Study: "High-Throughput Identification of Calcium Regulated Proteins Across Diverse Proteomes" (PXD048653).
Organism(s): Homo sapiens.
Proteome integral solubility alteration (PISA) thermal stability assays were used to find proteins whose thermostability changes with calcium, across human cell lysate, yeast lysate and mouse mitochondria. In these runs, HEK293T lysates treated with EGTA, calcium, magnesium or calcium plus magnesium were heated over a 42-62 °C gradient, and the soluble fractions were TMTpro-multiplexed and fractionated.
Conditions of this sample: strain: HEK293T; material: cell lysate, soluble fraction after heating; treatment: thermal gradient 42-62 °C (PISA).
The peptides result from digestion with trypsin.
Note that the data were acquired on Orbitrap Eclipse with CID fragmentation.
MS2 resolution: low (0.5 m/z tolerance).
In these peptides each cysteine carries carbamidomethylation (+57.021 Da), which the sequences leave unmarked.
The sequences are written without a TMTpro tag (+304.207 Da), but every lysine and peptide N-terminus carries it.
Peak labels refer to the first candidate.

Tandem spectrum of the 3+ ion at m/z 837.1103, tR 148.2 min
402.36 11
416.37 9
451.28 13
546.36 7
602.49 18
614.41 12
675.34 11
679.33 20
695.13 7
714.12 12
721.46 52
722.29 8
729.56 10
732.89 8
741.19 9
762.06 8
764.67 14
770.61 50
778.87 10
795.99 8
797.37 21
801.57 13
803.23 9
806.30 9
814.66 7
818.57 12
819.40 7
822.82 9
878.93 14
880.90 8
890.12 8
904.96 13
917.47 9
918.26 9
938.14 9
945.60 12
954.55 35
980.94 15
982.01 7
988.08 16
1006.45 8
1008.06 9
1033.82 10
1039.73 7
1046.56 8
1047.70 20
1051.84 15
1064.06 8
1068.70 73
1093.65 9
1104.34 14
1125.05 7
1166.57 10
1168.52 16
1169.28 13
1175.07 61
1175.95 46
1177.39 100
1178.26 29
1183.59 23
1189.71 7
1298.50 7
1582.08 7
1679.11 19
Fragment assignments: 416.37 = y3; 602.49 = y4; 818.57 = y6; 1068.70 = y8; 1183.59 = y9; 1582.08 = y12; 1679.11 = y13; 1046.56 = y16++; 546.36 = b2; 675.34 = b3; 614.41 = b7++; 721.46 = b9++; 890.12 = b12++; 954.55 = b13++; 1047.70 = b14++; 1104.34 = b15++; 1168.52 = b16++; 801.57 = y6-NH3; 814.66 = b4-NH3; 945.60 = b13-H2O++; 819.40 = y6 13C
Sequence: LQERPWLVDSYSEWLQR, 0.99
Modifications: only the fixed ones
Elemental formula: C109[13C]7H174N28[15N]2O32
Error: +0.2 ppm
Intensity explained: 36%
Backbone bonds with an ion: 14 of 16
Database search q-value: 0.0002
Stretches of unproven order: W6-L7, S10-Y11